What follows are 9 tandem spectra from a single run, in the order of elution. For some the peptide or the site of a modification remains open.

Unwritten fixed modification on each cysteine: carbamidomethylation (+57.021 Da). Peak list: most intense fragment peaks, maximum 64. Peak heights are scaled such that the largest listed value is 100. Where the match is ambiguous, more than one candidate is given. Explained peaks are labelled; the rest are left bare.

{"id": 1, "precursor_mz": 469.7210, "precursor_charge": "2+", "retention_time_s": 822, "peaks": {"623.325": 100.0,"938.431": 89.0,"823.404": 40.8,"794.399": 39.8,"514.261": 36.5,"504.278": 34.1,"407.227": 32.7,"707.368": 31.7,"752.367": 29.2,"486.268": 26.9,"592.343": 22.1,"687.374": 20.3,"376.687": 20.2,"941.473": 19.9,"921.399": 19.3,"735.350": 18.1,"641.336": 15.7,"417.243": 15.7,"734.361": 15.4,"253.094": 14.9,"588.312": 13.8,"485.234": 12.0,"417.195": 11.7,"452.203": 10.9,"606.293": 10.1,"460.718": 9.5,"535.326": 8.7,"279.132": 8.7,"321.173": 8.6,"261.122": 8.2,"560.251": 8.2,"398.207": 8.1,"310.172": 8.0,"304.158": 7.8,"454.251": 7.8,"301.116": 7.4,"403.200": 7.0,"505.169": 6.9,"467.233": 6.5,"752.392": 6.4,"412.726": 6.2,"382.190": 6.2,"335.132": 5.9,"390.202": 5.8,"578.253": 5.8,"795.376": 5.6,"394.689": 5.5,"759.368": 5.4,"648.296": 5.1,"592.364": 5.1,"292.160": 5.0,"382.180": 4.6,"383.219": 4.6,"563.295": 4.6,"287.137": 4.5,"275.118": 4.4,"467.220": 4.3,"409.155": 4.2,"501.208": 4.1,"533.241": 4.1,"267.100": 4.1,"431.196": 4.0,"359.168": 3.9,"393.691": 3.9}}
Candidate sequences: no confident match

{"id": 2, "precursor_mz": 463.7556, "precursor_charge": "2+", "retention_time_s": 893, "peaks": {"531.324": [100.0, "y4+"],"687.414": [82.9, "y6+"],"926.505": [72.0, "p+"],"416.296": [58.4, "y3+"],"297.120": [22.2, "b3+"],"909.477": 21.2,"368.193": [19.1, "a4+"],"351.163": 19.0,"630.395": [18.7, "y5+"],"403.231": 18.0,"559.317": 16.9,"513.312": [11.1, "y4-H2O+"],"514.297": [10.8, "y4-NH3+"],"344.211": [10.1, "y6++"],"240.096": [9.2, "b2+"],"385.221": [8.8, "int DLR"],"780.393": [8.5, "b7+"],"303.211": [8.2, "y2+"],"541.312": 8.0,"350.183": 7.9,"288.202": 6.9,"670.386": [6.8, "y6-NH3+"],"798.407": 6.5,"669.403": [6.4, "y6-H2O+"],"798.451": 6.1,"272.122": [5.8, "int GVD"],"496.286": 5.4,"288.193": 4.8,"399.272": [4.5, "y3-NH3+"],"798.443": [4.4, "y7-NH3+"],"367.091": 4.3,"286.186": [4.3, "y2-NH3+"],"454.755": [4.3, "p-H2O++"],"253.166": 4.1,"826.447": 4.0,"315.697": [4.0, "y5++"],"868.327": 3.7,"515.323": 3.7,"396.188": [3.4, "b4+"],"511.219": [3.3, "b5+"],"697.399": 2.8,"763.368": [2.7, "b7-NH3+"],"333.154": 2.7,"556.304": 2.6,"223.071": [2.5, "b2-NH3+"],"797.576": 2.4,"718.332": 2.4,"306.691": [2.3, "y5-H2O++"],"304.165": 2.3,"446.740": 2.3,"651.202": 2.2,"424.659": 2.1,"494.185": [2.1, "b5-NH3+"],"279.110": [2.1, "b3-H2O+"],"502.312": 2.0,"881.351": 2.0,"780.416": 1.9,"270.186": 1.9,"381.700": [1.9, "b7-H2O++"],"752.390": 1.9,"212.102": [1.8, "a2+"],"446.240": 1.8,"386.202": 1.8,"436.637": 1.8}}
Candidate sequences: {"[Glu->pyro-Glu]-EQGVDLRK": "75%", "other": "25%"}

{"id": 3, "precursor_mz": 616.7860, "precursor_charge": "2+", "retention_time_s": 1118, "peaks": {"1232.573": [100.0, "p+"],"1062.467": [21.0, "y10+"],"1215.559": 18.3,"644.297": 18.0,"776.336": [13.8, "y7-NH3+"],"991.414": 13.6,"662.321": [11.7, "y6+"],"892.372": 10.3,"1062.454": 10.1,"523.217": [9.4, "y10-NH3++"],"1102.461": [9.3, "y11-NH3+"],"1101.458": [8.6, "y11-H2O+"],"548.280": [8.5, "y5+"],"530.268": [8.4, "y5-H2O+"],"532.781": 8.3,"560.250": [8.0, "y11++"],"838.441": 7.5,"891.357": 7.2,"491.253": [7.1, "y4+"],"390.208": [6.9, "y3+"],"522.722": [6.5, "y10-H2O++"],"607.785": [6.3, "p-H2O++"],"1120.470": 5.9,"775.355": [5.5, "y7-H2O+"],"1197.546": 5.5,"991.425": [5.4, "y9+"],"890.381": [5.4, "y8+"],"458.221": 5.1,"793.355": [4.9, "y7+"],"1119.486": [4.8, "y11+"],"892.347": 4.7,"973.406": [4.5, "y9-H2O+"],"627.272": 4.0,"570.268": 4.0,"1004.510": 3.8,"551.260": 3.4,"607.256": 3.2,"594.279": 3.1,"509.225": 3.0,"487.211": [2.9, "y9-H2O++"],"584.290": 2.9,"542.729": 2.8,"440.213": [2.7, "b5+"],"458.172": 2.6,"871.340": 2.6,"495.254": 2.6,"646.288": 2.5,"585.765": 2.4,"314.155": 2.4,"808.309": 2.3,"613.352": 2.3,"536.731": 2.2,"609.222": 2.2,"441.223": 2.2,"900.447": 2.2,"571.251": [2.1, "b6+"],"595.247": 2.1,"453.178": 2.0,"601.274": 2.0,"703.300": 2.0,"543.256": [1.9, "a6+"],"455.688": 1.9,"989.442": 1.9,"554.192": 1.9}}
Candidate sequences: {"LGATD[Dehydrated]MNGTTNR": "75%", "LGAT[Dehydrated]DMNGTTNR": "10%", "other": "15%"}

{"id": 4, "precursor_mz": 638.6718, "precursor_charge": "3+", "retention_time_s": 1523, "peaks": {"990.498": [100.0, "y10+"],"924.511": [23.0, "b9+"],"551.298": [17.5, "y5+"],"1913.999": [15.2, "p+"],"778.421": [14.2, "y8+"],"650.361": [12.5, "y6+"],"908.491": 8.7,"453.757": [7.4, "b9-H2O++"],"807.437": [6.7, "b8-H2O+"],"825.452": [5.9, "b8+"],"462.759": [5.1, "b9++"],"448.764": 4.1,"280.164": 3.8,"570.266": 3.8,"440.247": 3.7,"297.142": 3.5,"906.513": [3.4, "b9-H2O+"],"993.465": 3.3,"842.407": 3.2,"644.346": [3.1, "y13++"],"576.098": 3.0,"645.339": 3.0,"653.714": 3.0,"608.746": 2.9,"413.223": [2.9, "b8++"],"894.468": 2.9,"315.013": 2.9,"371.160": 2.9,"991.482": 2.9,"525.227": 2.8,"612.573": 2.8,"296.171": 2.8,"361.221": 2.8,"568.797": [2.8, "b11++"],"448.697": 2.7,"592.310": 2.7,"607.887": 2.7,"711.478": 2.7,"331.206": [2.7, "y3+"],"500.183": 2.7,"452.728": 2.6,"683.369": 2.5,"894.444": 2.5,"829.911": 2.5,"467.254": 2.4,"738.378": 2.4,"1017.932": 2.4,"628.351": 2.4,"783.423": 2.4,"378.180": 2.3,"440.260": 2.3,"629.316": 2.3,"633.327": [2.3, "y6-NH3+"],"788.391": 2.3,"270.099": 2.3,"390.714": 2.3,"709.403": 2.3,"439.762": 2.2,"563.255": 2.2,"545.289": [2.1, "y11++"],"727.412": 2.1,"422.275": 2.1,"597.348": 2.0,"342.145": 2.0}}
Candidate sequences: {"KKPSADPTVPDGAVGYGVR": "90%"}
Explained intensity: 63%
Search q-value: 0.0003

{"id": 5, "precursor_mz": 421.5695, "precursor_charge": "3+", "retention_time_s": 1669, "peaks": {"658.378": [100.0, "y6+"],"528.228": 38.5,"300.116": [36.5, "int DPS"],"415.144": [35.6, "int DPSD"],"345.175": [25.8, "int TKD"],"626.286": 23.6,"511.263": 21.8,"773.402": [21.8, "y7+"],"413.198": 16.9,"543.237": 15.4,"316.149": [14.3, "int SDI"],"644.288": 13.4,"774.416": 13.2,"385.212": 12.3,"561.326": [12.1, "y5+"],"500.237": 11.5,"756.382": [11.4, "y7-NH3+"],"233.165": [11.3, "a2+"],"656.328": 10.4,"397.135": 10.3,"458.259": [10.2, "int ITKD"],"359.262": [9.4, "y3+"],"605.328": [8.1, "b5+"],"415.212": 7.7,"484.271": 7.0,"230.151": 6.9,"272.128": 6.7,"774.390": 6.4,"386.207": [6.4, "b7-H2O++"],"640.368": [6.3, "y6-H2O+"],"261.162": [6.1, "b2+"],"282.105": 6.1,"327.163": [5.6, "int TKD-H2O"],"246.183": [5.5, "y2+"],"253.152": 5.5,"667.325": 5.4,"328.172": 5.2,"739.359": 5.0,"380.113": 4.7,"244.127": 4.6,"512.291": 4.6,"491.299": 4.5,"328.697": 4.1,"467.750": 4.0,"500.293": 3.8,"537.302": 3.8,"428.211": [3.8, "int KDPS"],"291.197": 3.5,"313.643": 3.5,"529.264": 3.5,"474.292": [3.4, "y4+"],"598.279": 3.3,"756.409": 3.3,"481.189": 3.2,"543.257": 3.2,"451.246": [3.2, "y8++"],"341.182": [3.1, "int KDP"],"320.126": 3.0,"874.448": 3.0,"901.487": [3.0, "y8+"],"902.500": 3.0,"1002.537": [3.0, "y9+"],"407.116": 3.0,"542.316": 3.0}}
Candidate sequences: {"FITKDPSDIVK": "99%"}
Explained intensity: 52%
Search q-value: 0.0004

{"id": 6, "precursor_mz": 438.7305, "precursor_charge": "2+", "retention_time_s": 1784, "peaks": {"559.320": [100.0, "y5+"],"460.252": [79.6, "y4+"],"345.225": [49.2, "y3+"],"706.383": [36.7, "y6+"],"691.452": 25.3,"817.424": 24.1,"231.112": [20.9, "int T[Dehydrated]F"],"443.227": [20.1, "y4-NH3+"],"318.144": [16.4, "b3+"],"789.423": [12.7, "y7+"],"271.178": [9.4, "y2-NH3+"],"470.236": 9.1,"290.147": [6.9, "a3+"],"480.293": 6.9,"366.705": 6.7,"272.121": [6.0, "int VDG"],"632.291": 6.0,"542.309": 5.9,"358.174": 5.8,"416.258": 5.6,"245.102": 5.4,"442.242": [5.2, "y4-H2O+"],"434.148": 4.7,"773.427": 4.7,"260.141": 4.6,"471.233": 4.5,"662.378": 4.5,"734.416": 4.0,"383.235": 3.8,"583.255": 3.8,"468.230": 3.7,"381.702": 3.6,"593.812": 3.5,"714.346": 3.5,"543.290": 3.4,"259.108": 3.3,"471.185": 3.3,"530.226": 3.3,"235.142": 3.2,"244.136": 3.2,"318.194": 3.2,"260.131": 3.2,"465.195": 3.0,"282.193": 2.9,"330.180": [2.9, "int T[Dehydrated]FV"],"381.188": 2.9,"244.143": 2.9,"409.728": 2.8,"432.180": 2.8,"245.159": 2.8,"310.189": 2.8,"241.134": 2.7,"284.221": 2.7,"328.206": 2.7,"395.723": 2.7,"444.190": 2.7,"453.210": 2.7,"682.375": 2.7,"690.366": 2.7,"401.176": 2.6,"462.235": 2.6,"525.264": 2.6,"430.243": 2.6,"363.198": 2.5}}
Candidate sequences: {"ST[Dehydrated]FVDGLR": "85%", "S[Dehydrated]TFVDGLR": "5%"}
Explained intensity: 61%
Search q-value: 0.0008

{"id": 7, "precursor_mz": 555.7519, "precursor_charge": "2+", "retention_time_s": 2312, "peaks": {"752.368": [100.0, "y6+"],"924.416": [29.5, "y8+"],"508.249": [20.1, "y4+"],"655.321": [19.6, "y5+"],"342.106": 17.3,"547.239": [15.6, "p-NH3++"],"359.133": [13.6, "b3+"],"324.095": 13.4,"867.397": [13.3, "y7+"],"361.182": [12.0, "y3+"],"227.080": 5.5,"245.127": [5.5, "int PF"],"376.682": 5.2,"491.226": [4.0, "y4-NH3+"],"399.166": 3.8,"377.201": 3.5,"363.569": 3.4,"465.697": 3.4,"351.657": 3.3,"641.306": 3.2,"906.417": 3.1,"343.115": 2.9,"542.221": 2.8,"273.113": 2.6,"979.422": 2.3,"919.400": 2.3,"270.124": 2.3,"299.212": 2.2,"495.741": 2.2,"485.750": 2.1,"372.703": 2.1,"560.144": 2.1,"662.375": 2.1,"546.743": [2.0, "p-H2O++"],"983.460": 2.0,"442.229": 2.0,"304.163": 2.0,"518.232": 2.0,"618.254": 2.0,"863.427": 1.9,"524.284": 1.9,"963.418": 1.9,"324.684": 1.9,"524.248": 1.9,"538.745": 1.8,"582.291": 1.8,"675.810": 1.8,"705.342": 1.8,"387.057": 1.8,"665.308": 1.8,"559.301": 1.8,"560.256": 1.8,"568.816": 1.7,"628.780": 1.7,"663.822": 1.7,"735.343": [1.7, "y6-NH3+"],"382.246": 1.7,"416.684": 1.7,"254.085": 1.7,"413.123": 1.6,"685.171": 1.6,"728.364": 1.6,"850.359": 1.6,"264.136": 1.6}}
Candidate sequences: {"WGDPFFADR": "99%"}
Explained intensity: 62%
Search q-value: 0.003

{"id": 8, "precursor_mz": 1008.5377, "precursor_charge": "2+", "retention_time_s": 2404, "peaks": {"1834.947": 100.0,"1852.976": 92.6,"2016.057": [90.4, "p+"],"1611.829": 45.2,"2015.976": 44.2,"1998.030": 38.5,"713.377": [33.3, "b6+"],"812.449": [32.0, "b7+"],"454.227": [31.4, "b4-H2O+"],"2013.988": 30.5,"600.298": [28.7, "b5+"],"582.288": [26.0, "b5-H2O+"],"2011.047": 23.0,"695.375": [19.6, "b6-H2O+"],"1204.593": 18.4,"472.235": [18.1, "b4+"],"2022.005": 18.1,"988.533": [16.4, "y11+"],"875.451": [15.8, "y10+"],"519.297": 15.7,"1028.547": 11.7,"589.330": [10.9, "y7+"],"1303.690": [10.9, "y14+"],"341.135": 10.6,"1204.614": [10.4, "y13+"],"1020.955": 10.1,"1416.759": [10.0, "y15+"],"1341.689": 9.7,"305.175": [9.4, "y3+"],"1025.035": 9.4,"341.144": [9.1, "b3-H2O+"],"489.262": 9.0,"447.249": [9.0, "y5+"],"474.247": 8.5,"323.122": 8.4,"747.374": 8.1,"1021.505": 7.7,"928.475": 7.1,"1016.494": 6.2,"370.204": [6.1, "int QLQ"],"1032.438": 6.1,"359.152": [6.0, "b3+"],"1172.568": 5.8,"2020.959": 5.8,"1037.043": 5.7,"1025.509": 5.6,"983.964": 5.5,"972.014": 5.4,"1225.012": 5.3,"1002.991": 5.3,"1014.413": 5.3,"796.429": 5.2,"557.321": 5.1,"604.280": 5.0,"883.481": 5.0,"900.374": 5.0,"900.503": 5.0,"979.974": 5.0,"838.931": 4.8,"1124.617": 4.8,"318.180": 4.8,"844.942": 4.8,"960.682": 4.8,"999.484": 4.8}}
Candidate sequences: {"Q[Deamidated]TQLQIVDTLNTAAAAAGTK": "75%", "QTQ[Deamidated]LQIVDTLNTAAAAAGTK": "10%"}

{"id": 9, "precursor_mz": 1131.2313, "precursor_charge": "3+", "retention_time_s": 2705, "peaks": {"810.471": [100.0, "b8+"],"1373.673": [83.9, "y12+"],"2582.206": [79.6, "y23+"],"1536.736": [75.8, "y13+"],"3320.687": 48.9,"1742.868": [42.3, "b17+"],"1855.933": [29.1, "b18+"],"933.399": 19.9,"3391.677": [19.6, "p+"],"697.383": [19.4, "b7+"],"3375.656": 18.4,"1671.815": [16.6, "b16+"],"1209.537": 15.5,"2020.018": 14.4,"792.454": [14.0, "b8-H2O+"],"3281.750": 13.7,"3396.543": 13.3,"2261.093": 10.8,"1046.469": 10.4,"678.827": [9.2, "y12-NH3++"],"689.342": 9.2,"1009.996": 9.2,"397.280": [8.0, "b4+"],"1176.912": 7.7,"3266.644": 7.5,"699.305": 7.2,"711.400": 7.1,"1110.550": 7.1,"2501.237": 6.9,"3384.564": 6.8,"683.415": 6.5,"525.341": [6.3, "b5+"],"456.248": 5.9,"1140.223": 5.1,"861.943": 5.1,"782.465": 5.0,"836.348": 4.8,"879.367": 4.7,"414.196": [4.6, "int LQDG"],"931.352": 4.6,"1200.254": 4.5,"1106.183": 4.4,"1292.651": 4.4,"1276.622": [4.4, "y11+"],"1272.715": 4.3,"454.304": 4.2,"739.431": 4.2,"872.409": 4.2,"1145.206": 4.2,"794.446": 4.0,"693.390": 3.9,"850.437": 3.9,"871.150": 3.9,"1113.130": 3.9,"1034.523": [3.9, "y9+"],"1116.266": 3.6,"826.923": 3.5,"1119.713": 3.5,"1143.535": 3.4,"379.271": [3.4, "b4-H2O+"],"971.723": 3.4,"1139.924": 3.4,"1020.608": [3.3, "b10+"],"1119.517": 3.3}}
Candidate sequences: {"VALLQDGIPLN[Deamidated]DSGNYAIYPNQQMDSELIAK": "45%", "VALLQDGIPLNDSGN[Deamidated]YAIYPNQQMDSELIAK": "40%", "other": "15%"}

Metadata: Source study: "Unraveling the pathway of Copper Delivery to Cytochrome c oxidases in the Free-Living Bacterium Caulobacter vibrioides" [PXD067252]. Sample from Caulobacter vibrioides NA1000. Enzyme used for proteolysis: trypsin. The measurements were made on timsTOF Pro.